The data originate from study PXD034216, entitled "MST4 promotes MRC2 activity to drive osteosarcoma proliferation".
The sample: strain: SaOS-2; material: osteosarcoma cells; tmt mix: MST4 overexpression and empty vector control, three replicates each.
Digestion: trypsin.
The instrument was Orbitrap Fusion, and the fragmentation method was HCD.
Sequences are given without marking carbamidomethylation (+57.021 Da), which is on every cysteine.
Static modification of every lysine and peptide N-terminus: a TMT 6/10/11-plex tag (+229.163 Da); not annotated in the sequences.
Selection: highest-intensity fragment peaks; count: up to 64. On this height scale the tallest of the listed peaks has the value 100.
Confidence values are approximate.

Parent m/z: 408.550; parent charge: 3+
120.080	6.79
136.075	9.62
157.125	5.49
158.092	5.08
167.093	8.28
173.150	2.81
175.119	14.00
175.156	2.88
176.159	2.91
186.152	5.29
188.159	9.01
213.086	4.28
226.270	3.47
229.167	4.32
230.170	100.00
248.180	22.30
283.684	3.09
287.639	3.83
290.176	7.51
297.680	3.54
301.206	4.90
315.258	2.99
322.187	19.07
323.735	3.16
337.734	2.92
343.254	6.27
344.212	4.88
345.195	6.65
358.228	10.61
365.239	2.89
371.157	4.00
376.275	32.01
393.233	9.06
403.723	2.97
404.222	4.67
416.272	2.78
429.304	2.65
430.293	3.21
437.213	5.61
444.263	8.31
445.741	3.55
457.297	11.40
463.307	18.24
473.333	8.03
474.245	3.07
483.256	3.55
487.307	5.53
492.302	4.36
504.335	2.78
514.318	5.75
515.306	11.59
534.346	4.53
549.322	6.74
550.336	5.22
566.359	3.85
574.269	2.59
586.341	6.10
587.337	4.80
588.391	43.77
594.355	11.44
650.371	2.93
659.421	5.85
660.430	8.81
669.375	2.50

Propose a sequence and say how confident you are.
YVGTHDFR
Estimated probability: 99%

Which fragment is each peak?
intact tag = 230.17; y2 = 322.19; y1 = 175.12; immonium Y = 136.08; b1 = 393.23; immonium F = 120.08; b3 = 549.32; y3 = 437.21; y1-NH3 = 158.09; b2 = 492.30; y4^2 = 287.64; b4 = 650.37; a1 = 365.24; y4 = 574.27

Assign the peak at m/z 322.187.
m/z 322.187 is assigned as y2, that is, the last 2 residues (FR), charge 1+.